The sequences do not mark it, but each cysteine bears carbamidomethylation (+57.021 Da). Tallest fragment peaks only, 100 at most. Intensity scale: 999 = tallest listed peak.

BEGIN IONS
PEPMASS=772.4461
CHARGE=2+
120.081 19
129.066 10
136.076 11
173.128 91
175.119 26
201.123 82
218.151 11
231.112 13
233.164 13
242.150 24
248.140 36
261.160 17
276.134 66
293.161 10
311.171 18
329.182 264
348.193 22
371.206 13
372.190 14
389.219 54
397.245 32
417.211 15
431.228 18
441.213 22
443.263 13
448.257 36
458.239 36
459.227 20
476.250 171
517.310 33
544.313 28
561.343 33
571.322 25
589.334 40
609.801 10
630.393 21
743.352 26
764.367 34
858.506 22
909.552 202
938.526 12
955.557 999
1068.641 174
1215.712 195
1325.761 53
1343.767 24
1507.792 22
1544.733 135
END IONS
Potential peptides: {"SLQFLPS(+27.99)IISAALR": 0.90}
Modifications: formylation on S7 | Chemical formula: C71H118N18O20 | Calculated monoisotopic mass: 1542.8770 Da | Bond coverage: 8 of 13 | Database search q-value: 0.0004 | Precursor neutral mass: 1542.878 Da | Order not shown by the fragments: S1-L2, S7-I8, S10-L13
Peak identities: Imm-F = 120.081, a2 = 173.128, y1 = 175.119, b2 = 201.123, internal FL-CO = 233.164, internal LQ = 242.150, internal QF-CO = 248.140, internal FL = 261.160, internal QF = 276.134, b3-H2O = 311.171, b3 = 329.182, internal LQF = 389.219, a4 = 448.257, b4-H2O = 458.239, b4-NH3 = 459.227, b4 = 476.250, y5 = 517.310, a5 = 561.343, b5-H2O = 571.322, b5 = 589.334, y6 = 630.393, y8 = 858.506, y9-NH3 = 938.526, y9 = 955.557, y10 = 1068.641, y11 = 1215.712, y12-H2O = 1325.761, y12 = 1343.767

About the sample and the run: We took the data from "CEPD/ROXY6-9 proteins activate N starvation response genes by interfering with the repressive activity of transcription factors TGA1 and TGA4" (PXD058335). The sample was taken from Arabidopsis thaliana. Sample conditions: strain: Col-0; material: root; treatment: biotin 150 µM, 1 h; extract: streptavidin pull-down of biotinylated proteins. The digesting enzyme was trypsin. Instrument for these spectra: Q Exactive HF. The software merged each recognised isotope cluster into one peak at charge 1.